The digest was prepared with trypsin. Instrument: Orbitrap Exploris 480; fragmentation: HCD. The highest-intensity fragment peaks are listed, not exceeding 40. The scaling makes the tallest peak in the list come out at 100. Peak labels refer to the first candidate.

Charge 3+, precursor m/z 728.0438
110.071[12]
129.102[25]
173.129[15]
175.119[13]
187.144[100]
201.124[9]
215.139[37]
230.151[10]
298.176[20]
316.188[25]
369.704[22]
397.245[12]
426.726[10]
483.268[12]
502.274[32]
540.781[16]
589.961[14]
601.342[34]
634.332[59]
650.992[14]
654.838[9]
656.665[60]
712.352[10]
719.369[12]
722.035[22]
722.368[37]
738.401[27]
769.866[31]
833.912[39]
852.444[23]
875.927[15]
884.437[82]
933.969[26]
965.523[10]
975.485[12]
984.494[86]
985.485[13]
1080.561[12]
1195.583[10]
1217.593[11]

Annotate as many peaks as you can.
175.119: y1 +R, 502.274: y4 +NNV, 601.342: y5 +V, 738.401: y6 +H, 369.704: y6++, 852.444: y7 +N, 426.726: y7++, 965.523: y8 +L, 483.268: y8++, 1080.561: y9 +D, 540.781: y9++, 1195.583: y10 +D, 654.838: y11++ +L, 712.352: y12++ +D, 769.866: y13++ +D, 833.912: y14++ +K, 884.437: y15++ +T, 933.969: y16++ +V, 984.494: y17++ +T, 656.665: y17+++, 215.139: b2 +TI, 316.188: b3 +T, 1217.593: b11, 875.927: y15-NH3++, 975.485: y17-H2O++, 298.176: b3-H2O, 397.245: b4-H2O, 187.144: a2, 722.035: parent-H2O+++, 722.368: parent-NH3+++, 173.129: internal TV-CO, 201.124: internal TV, 230.151: internal TK, 110.071: imm H

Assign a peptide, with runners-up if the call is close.
TITVTKDDLDDLNHVNNVR
Probability: 99%